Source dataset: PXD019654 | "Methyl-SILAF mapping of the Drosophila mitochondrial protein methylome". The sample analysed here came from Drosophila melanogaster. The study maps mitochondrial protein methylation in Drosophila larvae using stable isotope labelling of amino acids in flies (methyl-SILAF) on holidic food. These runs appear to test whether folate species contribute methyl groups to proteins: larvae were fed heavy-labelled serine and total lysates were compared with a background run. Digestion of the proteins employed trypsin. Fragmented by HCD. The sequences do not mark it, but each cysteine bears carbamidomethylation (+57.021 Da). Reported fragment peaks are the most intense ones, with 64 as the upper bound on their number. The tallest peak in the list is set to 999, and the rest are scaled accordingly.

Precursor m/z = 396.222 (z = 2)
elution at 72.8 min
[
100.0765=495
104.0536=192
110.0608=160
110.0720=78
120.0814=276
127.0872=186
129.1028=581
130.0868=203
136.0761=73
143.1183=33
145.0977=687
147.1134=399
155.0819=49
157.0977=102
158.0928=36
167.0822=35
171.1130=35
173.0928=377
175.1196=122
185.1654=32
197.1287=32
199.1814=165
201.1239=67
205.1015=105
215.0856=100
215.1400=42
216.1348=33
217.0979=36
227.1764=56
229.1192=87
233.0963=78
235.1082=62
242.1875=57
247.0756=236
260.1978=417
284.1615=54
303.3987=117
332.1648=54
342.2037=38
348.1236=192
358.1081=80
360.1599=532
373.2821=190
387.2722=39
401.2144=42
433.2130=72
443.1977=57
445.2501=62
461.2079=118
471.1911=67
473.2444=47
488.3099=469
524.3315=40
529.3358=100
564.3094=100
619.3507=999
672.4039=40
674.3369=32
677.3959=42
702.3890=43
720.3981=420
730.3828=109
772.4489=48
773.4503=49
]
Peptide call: ATMDIIK
Assignment confidence: 99%
Next best: -
Modifications: none | Molecular formula: C34H62N8O11S | Theoretical neutral mass: 790.4259 Da | Matched intensity: 69% | Cleavages seen: 6 of 6 | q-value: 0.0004 | Cleavage: one end was not made by the enzyme | Order not fixed by the main ion series: none
What each peak is:
- y1, 147.1134
- y2, 260.1978
- y3, 373.2821
- y4, 488.3099
- y5, 619.3507
- y6, 720.3981
- b2, 173.0928
- y1-H2O, 129.1028
- y1-NH3, 130.0868
- y2-H2O, 242.1875
- y6-H2O, 702.3890
- b2-H2O, 155.0819
- a2, 145.0977
- internal II-CO, 199.1814
- internal DI-CO, 201.1239
- internal TM-CO, 205.1015
- internal TM-H2O, 215.0856
- internal II, 227.1764
- internal DI, 229.1192
- internal TM, 233.0963
- internal MD, 247.0756
- internal DII, 342.2037
- internal TMD, 348.1236
- internal MDI, 360.1599
- internal TMDI, 461.2079
- internal MDII, 473.2444
- imm M, 104.0536